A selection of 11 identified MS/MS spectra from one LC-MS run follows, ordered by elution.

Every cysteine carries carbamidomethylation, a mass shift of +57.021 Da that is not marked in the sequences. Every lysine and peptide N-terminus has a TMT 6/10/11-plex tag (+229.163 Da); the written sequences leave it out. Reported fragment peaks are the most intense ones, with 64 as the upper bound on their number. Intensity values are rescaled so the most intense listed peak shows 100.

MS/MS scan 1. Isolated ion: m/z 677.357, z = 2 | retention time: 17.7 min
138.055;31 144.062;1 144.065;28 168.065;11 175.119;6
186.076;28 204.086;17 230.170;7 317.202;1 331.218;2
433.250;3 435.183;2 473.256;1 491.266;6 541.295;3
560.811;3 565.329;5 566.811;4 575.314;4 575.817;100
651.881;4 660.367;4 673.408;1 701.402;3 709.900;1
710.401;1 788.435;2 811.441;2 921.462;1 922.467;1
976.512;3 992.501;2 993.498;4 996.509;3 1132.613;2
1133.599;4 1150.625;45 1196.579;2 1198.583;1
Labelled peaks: 175.12 -> y1 | 660.37 -> y6 | 317.20 -> b1 | 491.27 -> b3 | 701.40 -> b5 | 788.44 -> b6 | 976.51 -> b8 | 473.26 -> b3-18 | 673.41 -> a5 | 138.06 -> HexNAc fragment oxonium | 144.07 -> HexNAc fragment oxonium | 168.07 -> HexNAc-2H2O oxonium | 186.08 -> HexNAc-H2O oxonium | 204.09 -> HexNAc oxonium | 575.82 -> Y0(2+) | 1150.63 -> Y0 | 230.17 -> tag ion
Interpretation: SSSPLSSTR + O-linked sugar of composition HexNAc1 (+203.079 Da) (site open), 0.90

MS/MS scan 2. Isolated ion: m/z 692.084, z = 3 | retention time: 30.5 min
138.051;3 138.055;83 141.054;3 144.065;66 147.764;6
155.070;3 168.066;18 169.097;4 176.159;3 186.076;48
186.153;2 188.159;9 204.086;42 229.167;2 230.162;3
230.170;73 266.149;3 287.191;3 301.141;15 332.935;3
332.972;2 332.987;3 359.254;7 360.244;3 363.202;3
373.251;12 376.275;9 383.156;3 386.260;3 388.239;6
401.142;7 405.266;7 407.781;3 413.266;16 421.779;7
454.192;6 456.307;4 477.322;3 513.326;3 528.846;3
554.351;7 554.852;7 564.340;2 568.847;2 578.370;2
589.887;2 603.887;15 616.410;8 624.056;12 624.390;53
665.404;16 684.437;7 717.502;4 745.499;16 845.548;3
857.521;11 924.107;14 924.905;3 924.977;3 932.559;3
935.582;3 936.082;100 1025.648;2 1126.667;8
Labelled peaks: 376.28 -> y1 | 477.32 -> y2 | 578.37 -> y3 | 665.40 -> y4 | 932.56 -> y7 | 1126.67 -> y9 | 287.19 -> b1 | 388.24 -> b2 | 745.50 -> b3 | 373.25 -> b3(2+) | 421.78 -> b4(2+) | 554.35 -> b7(2+) | 603.89 -> b8(2+) | 230.16 -> y2-18(2+) | 413.27 -> b4-17(2+) | 360.24 -> a2 | 717.50 -> a3 | 138.06 -> HexNAc fragment oxonium | 144.07 -> HexNAc fragment oxonium | 168.07 -> HexNAc-2H2O oxonium | 186.08 -> HexNAc-H2O oxonium | 204.09 -> HexNAc oxonium | 624.39 -> Y0(3+) | 936.08 -> Y0(2+) | 169.10 -> internal PA | 266.15 -> internal PPA | 363.20 -> internal PPPA | 230.17 -> tag ion | 554.85 -> b7(2+) iso1
Interpretation: GTKPPPAVSTTK + O-linked sugar of composition HexNAc1 (+203.079 Da) (site open), 0.90

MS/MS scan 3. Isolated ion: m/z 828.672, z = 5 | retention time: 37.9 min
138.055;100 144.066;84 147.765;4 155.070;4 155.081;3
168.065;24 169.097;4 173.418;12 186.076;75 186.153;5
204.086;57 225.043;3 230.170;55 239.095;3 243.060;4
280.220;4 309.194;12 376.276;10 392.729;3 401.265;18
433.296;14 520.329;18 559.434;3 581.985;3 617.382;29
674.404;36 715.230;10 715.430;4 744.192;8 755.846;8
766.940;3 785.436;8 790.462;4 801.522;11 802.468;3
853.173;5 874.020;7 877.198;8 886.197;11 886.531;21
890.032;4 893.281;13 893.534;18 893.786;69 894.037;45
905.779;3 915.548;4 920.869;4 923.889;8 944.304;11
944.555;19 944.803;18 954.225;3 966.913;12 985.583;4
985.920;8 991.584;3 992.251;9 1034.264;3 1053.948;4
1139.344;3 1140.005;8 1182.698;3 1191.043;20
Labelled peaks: 376.28 -> y1 | 433.30 -> y2 | 520.33 -> y3 | 617.38 -> y4 | 309.19 -> y4(2+) | 674.40 -> y5 | 802.47 -> y6 | 1182.70 -> y10 | 801.52 -> b3 | 401.27 -> b3(2+) | 874.02 -> b12(2+) | 853.17 -> b18(3+) | 886.20 -> b19(3+) | 923.89 -> b20(3+) | 985.58 -> b22(3+) | 785.44 -> y6-17 | 392.73 -> y6-18(2+) | 559.43 -> a1 | 138.06 -> HexNAc fragment oxonium | 144.07 -> HexNAc fragment oxonium | 168.07 -> HexNAc-2H2O oxonium | 186.08 -> HexNAc-H2O oxonium | 204.09 -> HexNAc oxonium | 893.53 -> Y0(4+) | 944.30 -> Y1(4+) | 1191.04 -> Y0(3+) | 155.08 -> internal GP | 169.10 -> internal PA | 230.17 -> tag ion | 886.53 -> b19(3+) iso1 | 893.79 -> Y0(4+) iso1 | 894.04 -> Y0(4+) iso2 | 944.56 -> Y1(4+) iso1 | 944.80 -> Y1(4+) iso2 | 985.92 -> b22(3+) iso1
Interpretation: KVDGGGTSAASKPKSTPAVIQGPSGK, carrying O-linked sugar of composition HexNAc2Hex1 (+568.212 Da) at an undetermined site, 0.90

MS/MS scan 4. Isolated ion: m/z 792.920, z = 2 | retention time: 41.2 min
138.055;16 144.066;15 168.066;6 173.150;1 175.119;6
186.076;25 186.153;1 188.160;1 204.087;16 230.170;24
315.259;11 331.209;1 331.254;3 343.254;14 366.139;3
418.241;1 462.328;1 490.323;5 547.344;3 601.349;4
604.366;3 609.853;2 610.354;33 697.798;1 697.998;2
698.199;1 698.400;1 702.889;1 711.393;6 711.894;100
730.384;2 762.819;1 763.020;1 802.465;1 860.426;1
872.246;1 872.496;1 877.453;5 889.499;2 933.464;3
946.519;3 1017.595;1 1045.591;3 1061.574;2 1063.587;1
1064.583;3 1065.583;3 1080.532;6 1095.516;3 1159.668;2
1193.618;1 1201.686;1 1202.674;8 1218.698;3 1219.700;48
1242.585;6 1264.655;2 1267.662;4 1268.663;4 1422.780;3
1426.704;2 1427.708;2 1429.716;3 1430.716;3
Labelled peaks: 175.12 -> y1 | 331.21 -> y3 | 418.24 -> y4 | 730.38 -> y8 | 877.45 -> y9 | 343.25 -> b1 | 490.32 -> b2 | 547.34 -> b3 | 604.37 -> b4 | 802.47 -> b6 | 889.50 -> b7 | 946.52 -> b8 | 1045.59 -> b9 | 860.43 -> y9-17 | 315.26 -> a1 | 462.33 -> a2 | 1017.60 -> a9 | 138.06 -> HexNAc fragment oxonium | 144.07 -> HexNAc fragment oxonium | 168.07 -> HexNAc-2H2O oxonium | 186.08 -> HexNAc-H2O oxonium | 204.09 -> HexNAc oxonium | 366.14 -> HexHexNAc oxonium | 610.35 -> Y0(2+) | 711.89 -> Y1(2+) | 1219.70 -> Y0 | 1422.78 -> Y1 | 230.17 -> tag ion
Interpretation: IFGGPTSGVR + O-linked sugar of composition HexNAc1Hex1 (+365.132 Da) (site open), 0.90

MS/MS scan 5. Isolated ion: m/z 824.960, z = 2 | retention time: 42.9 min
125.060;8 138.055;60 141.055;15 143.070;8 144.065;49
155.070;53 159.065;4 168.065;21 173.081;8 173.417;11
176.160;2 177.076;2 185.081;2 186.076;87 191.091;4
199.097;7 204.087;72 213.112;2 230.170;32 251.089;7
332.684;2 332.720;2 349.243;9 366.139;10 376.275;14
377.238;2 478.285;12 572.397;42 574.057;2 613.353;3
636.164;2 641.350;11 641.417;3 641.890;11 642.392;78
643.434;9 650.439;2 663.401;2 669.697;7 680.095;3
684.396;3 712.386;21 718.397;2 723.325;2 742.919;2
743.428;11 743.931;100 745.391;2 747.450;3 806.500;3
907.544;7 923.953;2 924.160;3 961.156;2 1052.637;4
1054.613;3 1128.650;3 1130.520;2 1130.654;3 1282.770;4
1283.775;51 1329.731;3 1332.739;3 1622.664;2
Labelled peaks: 376.28 -> y1 | 572.40 -> y3 | 643.43 -> y4 | 806.50 -> y5 | 907.54 -> y6 | 377.24 -> b1 | 478.29 -> b2 | 641.35 -> b3 | 712.39 -> b4 | 349.24 -> a1 | 613.35 -> a3 | 138.06 -> HexNAc fragment oxonium | 144.07 -> HexNAc fragment oxonium | 168.07 -> HexNAc-2H2O oxonium | 186.08 -> HexNAc-H2O oxonium | 204.09 -> HexNAc oxonium | 366.14 -> HexHexNAc oxonium | 642.39 -> Y0(2+) | 743.93 -> Y1(2+) | 1283.78 -> Y0 | 230.17 -> tag ion
Interpretation: FT(O-HexNAc1Hex1)YAPVK, 0.90

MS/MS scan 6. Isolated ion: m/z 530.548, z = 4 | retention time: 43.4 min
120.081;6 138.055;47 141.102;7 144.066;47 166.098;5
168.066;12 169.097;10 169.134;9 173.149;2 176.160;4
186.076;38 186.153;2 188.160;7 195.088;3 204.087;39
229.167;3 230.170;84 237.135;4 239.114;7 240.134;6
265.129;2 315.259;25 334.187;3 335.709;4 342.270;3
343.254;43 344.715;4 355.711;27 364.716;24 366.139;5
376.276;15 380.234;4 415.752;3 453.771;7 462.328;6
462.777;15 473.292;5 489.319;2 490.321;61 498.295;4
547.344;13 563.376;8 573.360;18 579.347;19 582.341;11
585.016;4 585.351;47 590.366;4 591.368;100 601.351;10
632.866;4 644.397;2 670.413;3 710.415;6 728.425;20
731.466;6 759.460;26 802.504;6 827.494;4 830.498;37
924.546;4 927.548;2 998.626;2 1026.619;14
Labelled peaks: 376.28 -> y1 | 728.43 -> y4 | 364.72 -> y4(2+) | 827.49 -> y5 | 924.55 -> y6 | 462.78 -> y6(2+) | 498.30 -> y7(2+) | 343.25 -> b1 | 490.32 -> b2 | 591.37 -> b3 | 759.46 -> b5 | 830.50 -> b6 | 927.55 -> b7 | 1026.62 -> b8 | 582.34 -> b9(2+) | 632.87 -> b10(2+) | 473.29 -> y2-17 | 710.42 -> y4-18 | 355.71 -> y4-18(2+) | 453.77 -> y6-18(2+) | 573.36 -> b3-18 | 670.41 -> b4-18 | 315.26 -> a1 | 462.33 -> a2 | 563.38 -> a3 | 731.47 -> a5 | 802.50 -> a6 | 998.63 -> a8 | 138.06 -> HexNAc fragment oxonium | 144.07 -> HexNAc fragment oxonium | 168.07 -> HexNAc-2H2O oxonium | 186.08 -> HexNAc-H2O oxonium | 204.09 -> HexNAc oxonium | 366.14 -> HexHexNAc oxonium | 585.35 -> Y0(3+) | 141.10 -> internal PA-28 | 169.10 -> internal PA | 237.14 -> internal VH | 239.11 -> internal HT | 240.13 -> internal PAA | 334.19 -> internal PVH | 120.08 -> imm. F | 230.17 -> tag ion
Interpretation: IFTPAAPVHTNK and O-linked sugar of composition HexNAc1Hex1 (+365.132 Da), position not fixed by the fragments, 0.90

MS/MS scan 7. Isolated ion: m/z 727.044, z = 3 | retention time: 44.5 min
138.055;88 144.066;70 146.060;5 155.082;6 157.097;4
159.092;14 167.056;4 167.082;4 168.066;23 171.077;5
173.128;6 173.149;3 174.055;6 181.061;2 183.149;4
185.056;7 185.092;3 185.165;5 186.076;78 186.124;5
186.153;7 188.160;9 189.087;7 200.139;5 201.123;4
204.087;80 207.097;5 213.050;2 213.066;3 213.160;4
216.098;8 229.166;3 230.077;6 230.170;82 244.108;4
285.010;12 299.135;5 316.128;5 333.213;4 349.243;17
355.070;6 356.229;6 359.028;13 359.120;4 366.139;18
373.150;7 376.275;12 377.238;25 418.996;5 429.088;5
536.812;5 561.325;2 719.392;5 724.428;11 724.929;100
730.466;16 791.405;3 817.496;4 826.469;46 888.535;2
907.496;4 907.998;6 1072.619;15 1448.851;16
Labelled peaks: 376.28 -> y1 | 730.47 -> y5 | 817.50 -> y6 | 888.54 -> y7 | 1072.62 -> y9 | 536.81 -> y9(2+) | 377.24 -> b1 | 561.33 -> b3 | 719.39 -> b5 | 349.24 -> a1 | 138.06 -> HexNAc fragment oxonium | 144.07 -> HexNAc fragment oxonium | 168.07 -> HexNAc-2H2O oxonium | 186.08 -> HexNAc-H2O oxonium | 204.09 -> HexNAc oxonium | 366.14 -> HexHexNAc oxonium | 724.93 -> Y0(2+) | 826.47 -> Y1(2+) | 1448.85 -> Y0 | 155.08 -> internal PG | 157.10 -> internal PS-28 | 167.08 -> internal PS-18 | 173.13 -> internal SL-28 | 185.09 -> internal PS | 201.12 -> internal SL | 230.17 -> tag ion
Interpretation: FPSASPGSLK, carrying O-linked sugar of composition HexNAc2Hex2 (+730.264 Da) at an undetermined site, 0.90

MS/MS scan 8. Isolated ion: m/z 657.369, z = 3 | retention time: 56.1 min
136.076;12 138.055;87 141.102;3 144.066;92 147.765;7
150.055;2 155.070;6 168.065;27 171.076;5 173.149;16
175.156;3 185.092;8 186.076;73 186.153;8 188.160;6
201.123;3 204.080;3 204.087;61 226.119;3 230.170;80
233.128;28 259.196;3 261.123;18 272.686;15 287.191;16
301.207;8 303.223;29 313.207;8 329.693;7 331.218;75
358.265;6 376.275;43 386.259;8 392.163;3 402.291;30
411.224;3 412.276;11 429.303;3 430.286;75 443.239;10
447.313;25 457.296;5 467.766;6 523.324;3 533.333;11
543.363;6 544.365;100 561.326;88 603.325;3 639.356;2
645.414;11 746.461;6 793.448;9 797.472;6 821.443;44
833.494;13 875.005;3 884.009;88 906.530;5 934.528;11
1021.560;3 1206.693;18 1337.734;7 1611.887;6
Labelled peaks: 376.28 -> y1 | 447.31 -> y2 | 544.37 -> y3 | 272.69 -> y3(2+) | 645.41 -> y4 | 746.46 -> y5 | 833.49 -> y6 | 1206.69 -> y9 | 1337.73 -> y10 | 331.22 -> b1 | 430.29 -> b2 | 561.33 -> b3 | 821.44 -> b5 | 934.53 -> b6 | 1021.56 -> b7 | 358.27 -> y1-18 | 429.30 -> y2-18 | 412.28 -> b2-18 | 303.22 -> a1 | 402.29 -> a2 | 533.33 -> a3 | 793.45 -> a5 | 906.53 -> a6 | 138.06 -> HexNAc fragment oxonium | 144.07 -> HexNAc fragment oxonium | 168.07 -> HexNAc-2H2O oxonium | 186.08 -> HexNAc-H2O oxonium | 204.09 -> HexNAc oxonium | 884.01 -> Y0(2+) | 201.12 -> internal IS | 233.13 -> internal PY-28 | 261.12 -> internal PY | 392.16 -> internal MPY | 136.08 -> imm. Y | 230.17 -> tag ion
Interpretation: TVMPYISTTPAK and O-linked sugar of composition HexNAc1 (+203.079 Da), position not fixed by the fragments, 0.90

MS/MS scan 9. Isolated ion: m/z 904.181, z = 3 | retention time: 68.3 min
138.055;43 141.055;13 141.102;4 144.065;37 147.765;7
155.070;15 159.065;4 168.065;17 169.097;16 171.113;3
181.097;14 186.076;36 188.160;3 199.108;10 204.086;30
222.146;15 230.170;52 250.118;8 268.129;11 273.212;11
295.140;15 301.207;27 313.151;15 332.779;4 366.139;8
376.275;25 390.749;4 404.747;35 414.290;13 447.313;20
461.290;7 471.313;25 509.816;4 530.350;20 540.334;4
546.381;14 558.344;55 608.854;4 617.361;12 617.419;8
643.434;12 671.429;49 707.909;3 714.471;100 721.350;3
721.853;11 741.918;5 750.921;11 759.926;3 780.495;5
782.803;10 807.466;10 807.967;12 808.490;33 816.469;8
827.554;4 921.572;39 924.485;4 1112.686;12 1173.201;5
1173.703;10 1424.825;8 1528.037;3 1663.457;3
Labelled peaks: 376.28 -> y1 | 447.31 -> y2 | 546.38 -> y3 | 617.42 -> y4 | 714.47 -> y5 | 827.55 -> y6 | 1112.69 -> y9 | 1424.83 -> y12 | 301.21 -> b1 | 414.29 -> b2 | 471.31 -> b3 | 558.34 -> b4 | 671.43 -> b5 | 808.49 -> b6 | 404.75 -> b6(2+) | 921.57 -> b7 | 461.29 -> b7(2+) | 509.82 -> b8(2+) | 617.36 -> b10(2+) | 759.93 -> b13(2+) | 816.47 -> b14(2+) | 540.33 -> b4-18 | 750.92 -> b13-18(2+) | 807.47 -> b14-18(2+) | 273.21 -> a1 | 530.35 -> a4 | 643.43 -> a5 | 780.50 -> a6 | 138.06 -> HexNAc fragment oxonium | 144.07 -> HexNAc fragment oxonium | 168.07 -> HexNAc-2H2O oxonium | 186.08 -> HexNAc-H2O oxonium | 204.09 -> HexNAc oxonium | 366.14 -> HexHexNAc oxonium | 1173.20 -> Y0(2+) | 141.10 -> internal PA-28 | 169.10 -> internal PA | 171.11 -> internal LG | 181.10 -> internal PT-18 | 199.11 -> internal PT | 295.14 -> internal PTN-18 | 313.15 -> internal PTN | 230.17 -> tag ion | 807.97 -> b14-18(2+) iso1 | 1173.70 -> Y0(2+) iso1
Interpretation: ALGSLHLPTNPTSLPAVAK and O-linked sugar of composition HexNAc1Hex1 (+365.132 Da), position not fixed by the fragments, 0.90

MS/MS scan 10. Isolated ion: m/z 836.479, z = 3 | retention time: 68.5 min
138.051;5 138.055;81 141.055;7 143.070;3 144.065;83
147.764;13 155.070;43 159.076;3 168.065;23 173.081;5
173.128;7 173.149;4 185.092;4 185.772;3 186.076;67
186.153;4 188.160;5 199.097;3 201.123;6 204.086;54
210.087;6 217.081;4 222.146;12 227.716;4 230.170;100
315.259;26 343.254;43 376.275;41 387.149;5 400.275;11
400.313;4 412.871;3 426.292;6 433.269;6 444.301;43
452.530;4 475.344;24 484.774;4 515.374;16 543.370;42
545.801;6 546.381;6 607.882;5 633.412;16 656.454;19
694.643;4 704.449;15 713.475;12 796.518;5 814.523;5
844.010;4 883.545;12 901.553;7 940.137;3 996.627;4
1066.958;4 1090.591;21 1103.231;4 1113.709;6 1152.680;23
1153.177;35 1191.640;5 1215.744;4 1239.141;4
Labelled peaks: 376.28 -> y1 | 475.34 -> y2 | 546.38 -> y3 | 633.41 -> y4 | 704.45 -> y5 | 1090.59 -> y9 | 545.80 -> y9(2+) | 1191.64 -> y10 | 343.25 -> b1 | 444.30 -> b2 | 543.37 -> b3 | 656.45 -> b4 | 713.48 -> b5 | 814.52 -> b6 | 901.55 -> b7 | 1113.71 -> b9 | 426.29 -> b2-18 | 796.52 -> b6-18 | 883.55 -> b7-18 | 996.63 -> b8-18 | 315.26 -> a1 | 515.37 -> a3 | 138.06 -> HexNAc fragment oxonium | 144.07 -> HexNAc fragment oxonium | 168.07 -> HexNAc-2H2O oxonium | 186.08 -> HexNAc-H2O oxonium | 204.09 -> HexNAc oxonium | 1152.68 -> Y0(2+) | 159.08 -> internal GT | 173.13 -> internal TV-28 | 185.09 -> internal PS | 201.12 -> internal TV | 387.15 -> internal PSSD | 230.17 -> tag ion | 1153.18 -> Y0(2+) iso1
Interpretation: ITVIGTSLVTPSSDASAVK + O-linked sugar of composition HexNAc1 (+203.079 Da) (site open), 0.90

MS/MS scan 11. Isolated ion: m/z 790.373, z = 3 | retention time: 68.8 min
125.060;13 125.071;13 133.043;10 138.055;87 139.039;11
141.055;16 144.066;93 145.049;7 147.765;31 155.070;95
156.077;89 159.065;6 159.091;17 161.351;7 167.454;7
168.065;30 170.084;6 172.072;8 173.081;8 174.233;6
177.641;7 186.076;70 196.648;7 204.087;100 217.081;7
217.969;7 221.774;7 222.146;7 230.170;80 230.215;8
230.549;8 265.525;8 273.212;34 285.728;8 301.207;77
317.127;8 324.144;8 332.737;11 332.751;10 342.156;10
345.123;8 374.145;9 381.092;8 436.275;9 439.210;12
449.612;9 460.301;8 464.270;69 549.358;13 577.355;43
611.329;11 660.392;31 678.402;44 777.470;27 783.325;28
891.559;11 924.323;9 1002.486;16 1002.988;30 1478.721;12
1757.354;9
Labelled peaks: 156.08 -> y1 | 342.16 -> y2 | 439.21 -> y3 | 783.33 -> y6 | 301.21 -> b1 | 464.27 -> b2 | 577.36 -> b3 | 678.40 -> b4 | 777.47 -> b5 | 1478.72 -> b11 | 324.14 -> y2-18 | 660.39 -> b4-18 | 273.21 -> a1 | 436.28 -> a2 | 549.36 -> a3 | 138.06 -> HexNAc fragment oxonium | 144.07 -> HexNAc fragment oxonium | 168.07 -> HexNAc-2H2O oxonium | 186.08 -> HexNAc-H2O oxonium | 204.09 -> HexNAc oxonium | 1002.49 -> Y0(2+) | 172.07 -> internal GN | 345.12 -> internal PCS | 133.04 -> imm. C(cam) | 159.09 -> imm. W | 230.17 -> tag ion | 1002.99 -> Y0(2+) iso1
Interpretation: AYLTVLGNCPCSPWH plus O-linked sugar of composition HexNAc1Hex1 (+365.132 Da), site not determined, 0.90

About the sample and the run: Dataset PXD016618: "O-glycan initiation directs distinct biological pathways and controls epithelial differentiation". The sample derives from Homo sapiens. The study asks which biological pathways depend on each of the three main O-glycan initiating enzymes (GalNAc-T1, T2, T3) in keratinocytes. Isogenic HaCaT knockout lines were compared with wild type using transcriptomics, phosphoproteomics and differential O-glycoproteomics. These runs are high pH fractions of one TMT10plex-labelled mix of wild type and knockout clones, enriched for O-glycopeptides by Jacalin lectin. Reduction, alkylation, tryptic digestion, neuraminidase desialylation, TMT10plex labelling of wild type and GALNT1/2/3 knockout clones, Jacalin lectin weak affinity enrichment, high pH fractionation; nanoLC on Orbitrap Fusion with HCD/ETD fragmentation. Conditions of this sample: run type: fraction series; strain: HaCaT; material: keratinocyte cell line; extract: Jacalin lectin enriched desialylated O-glycopeptides; method: TMT10plex, Orbitrap Fusion, HCD/ETD; mixed conditions: wild type, GALNT1 knockout, GALNT2 knockout, GALNT3 knockout (three clones each); fraction: high pH fraction 7. Digestion was done with trypsin.